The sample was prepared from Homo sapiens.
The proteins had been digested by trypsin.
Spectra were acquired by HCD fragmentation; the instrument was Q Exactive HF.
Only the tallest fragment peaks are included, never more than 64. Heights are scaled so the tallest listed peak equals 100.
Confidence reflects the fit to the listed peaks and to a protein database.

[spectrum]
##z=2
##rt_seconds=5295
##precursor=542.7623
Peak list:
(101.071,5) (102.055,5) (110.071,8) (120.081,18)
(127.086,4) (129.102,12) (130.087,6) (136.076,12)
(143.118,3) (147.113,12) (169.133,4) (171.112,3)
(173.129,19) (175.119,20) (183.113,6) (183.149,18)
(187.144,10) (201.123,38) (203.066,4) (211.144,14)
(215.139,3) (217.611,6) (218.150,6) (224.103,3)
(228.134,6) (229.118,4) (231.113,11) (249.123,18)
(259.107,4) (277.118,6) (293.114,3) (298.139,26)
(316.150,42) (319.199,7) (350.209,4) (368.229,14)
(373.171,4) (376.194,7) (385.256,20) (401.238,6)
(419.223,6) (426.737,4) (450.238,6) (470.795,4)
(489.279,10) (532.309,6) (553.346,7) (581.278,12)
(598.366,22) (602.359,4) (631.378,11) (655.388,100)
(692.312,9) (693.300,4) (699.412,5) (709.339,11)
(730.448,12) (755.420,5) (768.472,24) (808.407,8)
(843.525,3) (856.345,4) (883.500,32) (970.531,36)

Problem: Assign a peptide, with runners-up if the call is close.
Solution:
1. EFVQMMTAK - 99%

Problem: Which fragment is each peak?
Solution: y1 +K (147.113), y2 +A (218.150), y3 +T (319.199), y4 +M (450.238), y5 +M (581.278), y6 +Q (709.339), y7 +V (808.407), b2 +EF (277.118), y1-H2O (129.102), y1-NH3 (130.087), y2-NH3 (201.123), y6-NH3 (692.312), b2-H2O (259.107), a1 (102.055), a2 (249.123), imm(Q) (101.071), imm(F) (120.081)

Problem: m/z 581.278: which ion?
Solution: That peak, m/z 581.278, is y5: the last 5 residues (MMTAK), charge 1+.

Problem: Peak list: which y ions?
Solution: y1, y2, y3, y4, y5, y6 and y7.

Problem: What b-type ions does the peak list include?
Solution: b2.